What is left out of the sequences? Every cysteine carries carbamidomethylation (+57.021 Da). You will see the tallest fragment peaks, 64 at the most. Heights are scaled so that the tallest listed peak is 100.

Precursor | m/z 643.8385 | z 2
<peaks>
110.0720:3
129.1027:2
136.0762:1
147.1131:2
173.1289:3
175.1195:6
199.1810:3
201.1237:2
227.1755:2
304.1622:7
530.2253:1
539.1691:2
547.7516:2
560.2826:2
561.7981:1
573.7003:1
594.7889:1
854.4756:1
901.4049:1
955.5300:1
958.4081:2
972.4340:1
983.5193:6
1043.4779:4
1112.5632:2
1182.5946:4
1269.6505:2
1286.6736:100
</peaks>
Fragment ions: [(175.1195, "y1 +R"), (304.1622, "y2 +E"), (227.1755, "b2 +LL"), (854.4756, "b8"), (983.5193, "b9 +E"), (1112.5632, "b10 +E"), (901.4049, "y7-NH3"), (972.4340, "y8-NH3"), (1043.4779, "y9-NH3"), (199.1810, "a2"), (955.5300, "a9"), (1286.6736, "p")]
Possible sequences: {"LLAAAREEEER": "90%"}
Mods: none
Precursor mass error: -0.1 ppm
Backbone bonds with an ion: 4 of 10
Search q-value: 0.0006
Species: Trypanosoma brucei
Residues whose order the peaks leave open: A3-E8

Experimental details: The sample material stems from Trypanosoma brucei. The sample: material: cells; time: bloodstream form. Proteolysis was carried out with trypsin. The instrument was Q Exactive. These are deconvoluted peaks, so an ion of higher charge, the precursor included, can appear at its 1+ m/z.